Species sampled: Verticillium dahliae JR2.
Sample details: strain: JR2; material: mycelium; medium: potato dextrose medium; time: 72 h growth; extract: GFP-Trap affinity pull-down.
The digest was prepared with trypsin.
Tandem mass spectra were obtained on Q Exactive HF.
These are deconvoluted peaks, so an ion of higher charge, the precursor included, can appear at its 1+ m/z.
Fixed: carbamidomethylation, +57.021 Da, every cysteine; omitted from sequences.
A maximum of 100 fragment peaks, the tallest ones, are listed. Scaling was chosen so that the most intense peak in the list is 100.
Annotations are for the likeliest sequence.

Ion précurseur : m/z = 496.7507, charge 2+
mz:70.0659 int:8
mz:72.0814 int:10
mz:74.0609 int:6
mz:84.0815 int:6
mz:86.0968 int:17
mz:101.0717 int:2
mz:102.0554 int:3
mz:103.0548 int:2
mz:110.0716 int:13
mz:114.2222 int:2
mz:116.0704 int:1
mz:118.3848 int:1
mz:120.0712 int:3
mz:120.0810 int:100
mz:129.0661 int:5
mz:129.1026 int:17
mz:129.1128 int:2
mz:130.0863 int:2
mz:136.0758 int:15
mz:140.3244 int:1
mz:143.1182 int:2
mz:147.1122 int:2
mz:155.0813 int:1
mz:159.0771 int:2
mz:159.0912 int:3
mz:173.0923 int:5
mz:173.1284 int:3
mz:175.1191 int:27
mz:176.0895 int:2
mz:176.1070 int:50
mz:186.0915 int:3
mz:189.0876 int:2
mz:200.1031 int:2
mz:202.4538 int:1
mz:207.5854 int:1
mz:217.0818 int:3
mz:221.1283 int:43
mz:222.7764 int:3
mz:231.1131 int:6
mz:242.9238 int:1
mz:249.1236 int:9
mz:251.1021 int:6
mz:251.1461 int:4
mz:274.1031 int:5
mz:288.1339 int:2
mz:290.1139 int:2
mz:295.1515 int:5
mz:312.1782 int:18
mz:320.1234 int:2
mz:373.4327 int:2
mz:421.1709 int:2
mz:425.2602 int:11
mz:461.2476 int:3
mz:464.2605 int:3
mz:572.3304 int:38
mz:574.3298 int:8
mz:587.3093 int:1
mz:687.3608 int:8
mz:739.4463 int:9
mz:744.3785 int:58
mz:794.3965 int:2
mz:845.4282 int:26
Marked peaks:
175.1191 y(1)
312.1782 y(2)
425.2602 y(3)
572.3304 y(4)
687.3608 y(5)
744.3785 y(6)
845.4282 y(7)
249.1236 b(2)
421.1709 b(4)
295.1515 y(2)-NH3
231.1131 b(2)-H2O
288.1339 b(3)-H2O
221.1283 a(2)
159.0771 int TG
274.1031 int TGD
320.1234 int GDF
74.0609 imm. T
86.0968 imm. L/I
110.0716 imm. H
120.0810 imm. F
129.1128 imm. R
Plausible peptides:
  FTGDFIHR, probability 99%
Modified residues: none | Error: -0.7 ppm | Share of listed intensity explained: 66% | Bond coverage: 7 of 7 | Observed mass: 991.487 Da | Order not fixed by the main ion series: none